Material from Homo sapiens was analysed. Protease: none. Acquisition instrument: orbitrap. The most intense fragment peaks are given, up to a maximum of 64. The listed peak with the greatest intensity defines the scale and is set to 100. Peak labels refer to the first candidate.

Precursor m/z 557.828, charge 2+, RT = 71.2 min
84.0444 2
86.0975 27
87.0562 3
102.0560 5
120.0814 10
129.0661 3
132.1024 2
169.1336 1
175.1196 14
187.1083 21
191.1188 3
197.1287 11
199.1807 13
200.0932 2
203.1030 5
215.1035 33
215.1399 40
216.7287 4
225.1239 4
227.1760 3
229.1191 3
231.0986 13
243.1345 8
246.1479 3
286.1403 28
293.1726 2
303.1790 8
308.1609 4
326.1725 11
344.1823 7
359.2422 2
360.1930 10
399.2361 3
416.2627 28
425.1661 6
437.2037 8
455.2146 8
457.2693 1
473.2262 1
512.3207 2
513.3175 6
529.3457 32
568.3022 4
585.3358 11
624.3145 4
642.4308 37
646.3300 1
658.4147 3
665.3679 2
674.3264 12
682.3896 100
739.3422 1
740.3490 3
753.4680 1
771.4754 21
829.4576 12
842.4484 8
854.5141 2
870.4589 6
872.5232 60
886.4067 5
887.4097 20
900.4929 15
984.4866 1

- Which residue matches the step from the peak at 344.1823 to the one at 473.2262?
  A gap of 129.0439 fits glutamate (E), residue mass 129.0426.

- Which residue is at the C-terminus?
  R, that is, arginine.

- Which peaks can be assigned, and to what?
  175.1196 y1+ +R, 303.1790 y2+ +Q, 416.2627 y3+ +L, 529.3457 y4+ +I, 642.4308 y5+ +L, 771.4754 y6+ +E, 872.5232 y7+ +T, 243.1345 b2+ +EI, 344.1823 b3+ +T, 473.2262 b4+ +E, 399.2361 y3-NH3+, 512.3207 y4-NH3+, 753.4680 y6-H2O+, 854.5141 y7-H2O+, 225.1239 b2-H2O+, 326.1725 b3-H2O+, 455.2146 b4-H2O+, 568.3022 b5-H2O+, 102.0560 a1+, 215.1399 a2+, 199.1807 int LI-CO, 203.1030 int TE-CO, 227.1760 int LI, 231.0986 int TE, 457.2693 int ITEL, 84.0444 Imm-E-H2O, 86.0975 Imm-L/I

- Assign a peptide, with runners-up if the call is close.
  EITELILQR (99%)